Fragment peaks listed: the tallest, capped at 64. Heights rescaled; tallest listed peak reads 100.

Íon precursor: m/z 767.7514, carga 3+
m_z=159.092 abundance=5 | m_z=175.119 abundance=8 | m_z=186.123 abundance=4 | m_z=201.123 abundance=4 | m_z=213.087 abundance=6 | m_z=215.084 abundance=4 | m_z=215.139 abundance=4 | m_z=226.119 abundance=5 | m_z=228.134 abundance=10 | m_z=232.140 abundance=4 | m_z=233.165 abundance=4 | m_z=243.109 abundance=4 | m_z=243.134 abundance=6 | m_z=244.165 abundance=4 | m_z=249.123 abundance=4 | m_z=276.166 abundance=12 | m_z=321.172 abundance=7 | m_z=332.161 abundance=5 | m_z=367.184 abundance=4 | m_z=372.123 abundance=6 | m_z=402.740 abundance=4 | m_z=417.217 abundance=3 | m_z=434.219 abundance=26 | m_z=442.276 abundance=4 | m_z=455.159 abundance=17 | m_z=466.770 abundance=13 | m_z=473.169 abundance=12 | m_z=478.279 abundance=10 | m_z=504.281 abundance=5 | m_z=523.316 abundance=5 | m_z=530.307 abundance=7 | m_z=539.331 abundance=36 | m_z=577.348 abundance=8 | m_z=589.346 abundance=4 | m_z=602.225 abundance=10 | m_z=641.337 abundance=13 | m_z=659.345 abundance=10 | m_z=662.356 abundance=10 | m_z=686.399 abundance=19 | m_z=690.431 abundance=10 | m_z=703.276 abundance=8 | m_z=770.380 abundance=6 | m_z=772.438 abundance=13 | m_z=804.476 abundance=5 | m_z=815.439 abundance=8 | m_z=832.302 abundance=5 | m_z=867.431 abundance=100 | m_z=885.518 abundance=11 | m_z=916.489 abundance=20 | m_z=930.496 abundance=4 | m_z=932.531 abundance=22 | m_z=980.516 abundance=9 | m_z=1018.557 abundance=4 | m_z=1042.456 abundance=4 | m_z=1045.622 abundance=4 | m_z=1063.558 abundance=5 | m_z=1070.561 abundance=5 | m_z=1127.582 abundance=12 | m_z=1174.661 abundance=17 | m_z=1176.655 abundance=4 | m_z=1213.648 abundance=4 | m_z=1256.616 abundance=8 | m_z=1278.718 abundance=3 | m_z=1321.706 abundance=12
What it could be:
  [Carbamyl]-LALHVLNQLEFIPEHVETR (0.80)
Observed mass: 2300.232 Da
Explained peaks: y1+ at 175.12; int. LE-CO at 215.14; b2+ at 228.13; int. NQ at 243.11; int. LE at 243.13; y2+ at 276.17; y5++ at 321.17; b7++ at 402.74; y7++ at 434.22; b8++ at 466.77; b4+ at 478.28; y4+ at 504.28; b9++ at 523.32; b5+ at 577.35; y5+ at 641.34; b6+ at 690.43; y6+ at 770.38; b7+ at 804.48; y7+ at 867.43; b8+ at 932.53; y8+ at 980.52; b9+ at 1045.62; y9+ at 1127.58; b10+ at 1174.66; y10+ at 1256.62

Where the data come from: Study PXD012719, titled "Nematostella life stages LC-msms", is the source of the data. The biological material was derived from Nematostella vectensis. Peptides were generated by digestion with trypsin. Instrument used: Q Exactive. Fragmentation used: HCD.